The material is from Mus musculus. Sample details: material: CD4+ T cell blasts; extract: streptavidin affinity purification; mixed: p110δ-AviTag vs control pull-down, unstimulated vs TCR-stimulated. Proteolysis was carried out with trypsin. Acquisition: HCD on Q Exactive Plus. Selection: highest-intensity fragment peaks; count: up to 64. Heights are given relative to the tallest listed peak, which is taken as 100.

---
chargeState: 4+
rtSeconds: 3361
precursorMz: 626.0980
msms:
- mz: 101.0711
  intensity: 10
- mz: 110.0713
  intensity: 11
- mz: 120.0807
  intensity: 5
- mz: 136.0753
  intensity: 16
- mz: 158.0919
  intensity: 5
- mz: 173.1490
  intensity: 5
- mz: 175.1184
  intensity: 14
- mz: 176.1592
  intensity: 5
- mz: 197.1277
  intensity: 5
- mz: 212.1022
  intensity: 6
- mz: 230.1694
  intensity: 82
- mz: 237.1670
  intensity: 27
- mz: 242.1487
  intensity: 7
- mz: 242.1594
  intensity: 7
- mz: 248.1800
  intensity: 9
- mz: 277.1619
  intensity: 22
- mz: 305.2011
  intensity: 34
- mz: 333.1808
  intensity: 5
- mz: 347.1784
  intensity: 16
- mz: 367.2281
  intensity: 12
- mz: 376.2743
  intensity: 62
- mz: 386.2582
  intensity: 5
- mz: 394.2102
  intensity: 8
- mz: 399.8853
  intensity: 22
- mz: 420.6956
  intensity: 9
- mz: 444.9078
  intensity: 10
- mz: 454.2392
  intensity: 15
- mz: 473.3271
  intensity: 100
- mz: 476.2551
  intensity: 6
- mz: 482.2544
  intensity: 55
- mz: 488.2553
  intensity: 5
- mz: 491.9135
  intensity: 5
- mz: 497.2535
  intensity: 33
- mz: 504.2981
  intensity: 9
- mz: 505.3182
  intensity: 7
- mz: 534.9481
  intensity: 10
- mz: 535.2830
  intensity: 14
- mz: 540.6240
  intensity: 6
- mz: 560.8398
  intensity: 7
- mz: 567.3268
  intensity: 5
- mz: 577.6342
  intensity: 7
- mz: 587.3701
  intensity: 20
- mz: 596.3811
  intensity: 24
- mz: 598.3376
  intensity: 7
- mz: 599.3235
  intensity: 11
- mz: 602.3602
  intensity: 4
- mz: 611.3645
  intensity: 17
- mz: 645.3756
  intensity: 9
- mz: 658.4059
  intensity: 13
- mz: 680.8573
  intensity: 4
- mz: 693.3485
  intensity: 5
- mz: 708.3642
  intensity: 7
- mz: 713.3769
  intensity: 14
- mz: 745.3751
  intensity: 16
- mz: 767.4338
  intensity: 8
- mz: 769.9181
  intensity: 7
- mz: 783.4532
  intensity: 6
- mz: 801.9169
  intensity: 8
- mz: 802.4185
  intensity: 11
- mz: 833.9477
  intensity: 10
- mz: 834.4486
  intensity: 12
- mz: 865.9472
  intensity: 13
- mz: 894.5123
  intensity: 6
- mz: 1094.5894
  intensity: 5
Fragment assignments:
m/z 101.0711: immonium Q
m/z 110.0713: immonium H
m/z 136.0753: immonium Y
m/z 212.1022: PN internal
m/z 230.1694: intact tag
m/z 237.1670: y2^2+
m/z 242.1487: LQ internal
m/z 347.1784: b4^2+
m/z 367.2281: b1
m/z 376.2743: y1
m/z 399.8853: b6^3+
m/z 420.6956: b5^2+
m/z 454.2392: b7^3+
m/z 473.3271: y2
m/z 482.2544: b2
m/z 497.2535: b8^3+
m/z 534.9481: b9^3+
m/z 535.2830: b9^3+ M+1
m/z 577.6342: b10^3+
m/z 587.3701: y3
m/z 599.3235: b6^2+
m/z 658.4059: y4
m/z 680.8573: b7^2+
m/z 693.3485: b4
m/z 745.3751: b8^2+
m/z 801.9169: b9^2+
m/z 802.4185: b9^2+ M+1
m/z 865.9472: b10^2+
Proposed sequence: [TMT6plex]-HDPNM[Oxidation]K[TMT6plex]YELQLANPK[TMT6plex] [99%]
PTMs: a TMT 6/10/11-plex tag on the N-terminus, oxidation on M5, a TMT 6/10/11-plex tag on K6 and a TMT 6/10/11-plex tag on K15
Formula: C103[13C]12H184N25[15N]3O31S
Theoretical neutral mass: 2500.3717 Da
Precursor mass error: -3.5 ppm
Bond coverage: 13 of 14
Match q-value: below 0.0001
Precursor neutral mass: 2500.363 Da
Residues whose order the peaks leave open: P3-N4